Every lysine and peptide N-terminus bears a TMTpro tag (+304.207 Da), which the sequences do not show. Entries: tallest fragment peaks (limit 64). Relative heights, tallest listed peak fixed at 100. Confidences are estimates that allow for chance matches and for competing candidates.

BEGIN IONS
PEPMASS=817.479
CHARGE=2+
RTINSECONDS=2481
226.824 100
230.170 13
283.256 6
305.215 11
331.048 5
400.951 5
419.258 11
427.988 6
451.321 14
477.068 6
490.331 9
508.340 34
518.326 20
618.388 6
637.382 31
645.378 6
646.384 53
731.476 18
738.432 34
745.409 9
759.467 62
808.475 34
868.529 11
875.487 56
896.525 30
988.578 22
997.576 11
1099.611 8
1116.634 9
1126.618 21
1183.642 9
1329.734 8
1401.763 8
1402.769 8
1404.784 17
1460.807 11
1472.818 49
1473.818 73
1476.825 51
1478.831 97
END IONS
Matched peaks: y1 (451.321) | y2 (508.340) | y3 (637.382) | y4 (738.432) | y5 (875.487) | y6 (988.578) | y7 (1116.634) | b2 (419.258) | b3 (518.326) | b4 (646.384) | b5 (759.467) | b6 (896.525) | b7 (997.576) | b8 (1126.618) | b9 (1183.642) | y7-NH3 (1099.611) | a3 (490.331) | a4 (618.388) | a5 (731.476) | a6 (868.529) | precursor-H2O++ (808.475) | intact tag (305.215)
Matches: {"GGVQIHTEGK": 0.99}
Mods: only the fixed ones | Theoretical neutral mass: 1632.9444 Da | Matched intensity: 52% | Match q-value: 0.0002 | From protein: FecR protein domain-containing protein (Bd2642, Q6MJX4) | Protein's organism: Bdellovibrio bacteriovorus | Observed mass: 1632.943 Da

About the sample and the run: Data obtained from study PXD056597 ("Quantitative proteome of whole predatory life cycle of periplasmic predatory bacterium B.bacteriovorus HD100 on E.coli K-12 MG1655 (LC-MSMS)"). Species: Bdellovibrio bacteriovorus HD100. Conditions of this sample: strain: HD100 and K-12 MG1655; material: cell pellet; genotype: wild type; medium: Ca/HEPES buffer. The digestion used trypsin. Instrument = Orbitrap Fusion Lumos.